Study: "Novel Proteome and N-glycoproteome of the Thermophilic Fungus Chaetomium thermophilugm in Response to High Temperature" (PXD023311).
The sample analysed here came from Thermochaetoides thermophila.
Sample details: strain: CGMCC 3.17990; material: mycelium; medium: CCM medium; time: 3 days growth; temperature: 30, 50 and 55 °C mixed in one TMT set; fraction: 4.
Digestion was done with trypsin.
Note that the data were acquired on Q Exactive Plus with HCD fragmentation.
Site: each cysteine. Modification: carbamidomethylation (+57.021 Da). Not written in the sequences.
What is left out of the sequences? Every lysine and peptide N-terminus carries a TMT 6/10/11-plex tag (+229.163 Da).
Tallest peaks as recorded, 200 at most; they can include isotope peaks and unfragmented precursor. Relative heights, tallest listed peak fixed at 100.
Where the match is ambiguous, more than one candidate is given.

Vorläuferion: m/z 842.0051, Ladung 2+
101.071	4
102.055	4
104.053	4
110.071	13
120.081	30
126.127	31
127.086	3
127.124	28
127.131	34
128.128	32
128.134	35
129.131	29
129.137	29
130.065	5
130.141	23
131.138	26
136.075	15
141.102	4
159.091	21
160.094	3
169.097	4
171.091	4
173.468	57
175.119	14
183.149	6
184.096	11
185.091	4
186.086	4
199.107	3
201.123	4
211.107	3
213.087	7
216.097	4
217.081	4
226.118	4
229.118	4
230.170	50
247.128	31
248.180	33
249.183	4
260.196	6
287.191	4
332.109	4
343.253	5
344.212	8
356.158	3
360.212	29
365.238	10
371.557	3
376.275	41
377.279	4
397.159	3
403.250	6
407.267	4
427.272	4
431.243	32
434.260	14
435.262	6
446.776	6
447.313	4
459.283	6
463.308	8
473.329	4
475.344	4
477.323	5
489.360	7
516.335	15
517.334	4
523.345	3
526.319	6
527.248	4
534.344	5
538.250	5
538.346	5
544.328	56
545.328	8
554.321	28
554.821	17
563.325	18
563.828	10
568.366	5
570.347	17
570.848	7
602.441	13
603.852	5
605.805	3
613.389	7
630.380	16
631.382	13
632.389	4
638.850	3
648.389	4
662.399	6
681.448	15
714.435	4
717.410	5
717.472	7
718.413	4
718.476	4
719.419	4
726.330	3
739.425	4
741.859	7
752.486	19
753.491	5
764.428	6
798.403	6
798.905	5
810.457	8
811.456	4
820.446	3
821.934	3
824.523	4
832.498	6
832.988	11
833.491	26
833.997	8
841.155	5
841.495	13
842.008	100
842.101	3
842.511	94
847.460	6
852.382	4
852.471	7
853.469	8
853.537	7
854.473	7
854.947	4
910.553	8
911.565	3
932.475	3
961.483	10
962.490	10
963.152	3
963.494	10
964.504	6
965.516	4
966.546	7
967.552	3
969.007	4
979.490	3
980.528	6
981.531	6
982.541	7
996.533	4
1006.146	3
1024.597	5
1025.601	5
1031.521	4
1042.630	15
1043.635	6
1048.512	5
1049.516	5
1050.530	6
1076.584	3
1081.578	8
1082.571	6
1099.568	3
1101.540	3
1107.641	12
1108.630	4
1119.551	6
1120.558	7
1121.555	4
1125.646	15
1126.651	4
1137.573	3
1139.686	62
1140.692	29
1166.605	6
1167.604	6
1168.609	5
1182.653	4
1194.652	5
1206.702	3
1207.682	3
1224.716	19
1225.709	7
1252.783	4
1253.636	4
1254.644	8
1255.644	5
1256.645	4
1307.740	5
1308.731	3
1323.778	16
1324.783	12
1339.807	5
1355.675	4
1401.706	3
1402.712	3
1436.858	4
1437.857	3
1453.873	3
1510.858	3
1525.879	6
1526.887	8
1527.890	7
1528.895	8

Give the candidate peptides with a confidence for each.
NSLPPIDDLIK (very strong)

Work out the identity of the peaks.
126.127 = reporter ion, 127.124 = reporter ion, 127.131 = reporter ion, 128.128 = reporter ion, 128.134 = reporter ion, 129.131 = reporter ion, 129.137 = reporter ion, 130.141 = reporter ion, 131.138 = reporter ion, 230.170 = whole tag, 344.212 = b1, 376.275 = y1, 377.279 = y1 13C, 403.250 = a2, 431.243 = b2, 489.360 = y2, 516.335 = a3, 517.334 = a3 13C, 526.319 = b3-H2O, 538.250 = int(PPIDD), 544.328 = b3, 545.328 = b3 13C, 570.347 = y8++, 570.848 = y8++ 13C, 602.441 = y3, 717.472 = y4, 718.476 = y4 13C, 832.498 = y5, 833.491 = precursor-NH3++, 833.997 = precursor-NH3++ 13C, 842.008 = precursor++, 842.511 = precursor++ 13C, 966.546 = b7, 967.552 = b7 13C, 1042.630 = y7, 1043.635 = y7 13C, 1081.578 = b8, 1139.686 = y8, 1140.692 = y8 13C, 1194.652 = b9, 1252.783 = y9, 1307.740 = b10, 1339.807 = y10
Probable co-eluting peptide: GFPVSEDSAFSWQNAEHILR (3+, m/z 840.42): 175.119 = y1, 434.260 = b2, 538.346 = y4, 630.380 = b4, 717.410 = b5, 852.471 = y7, 961.483 = b7, 980.528 = y8, 1048.512 = b8, 1119.551 = b9, 1166.605 = y9, 1253.636 = y10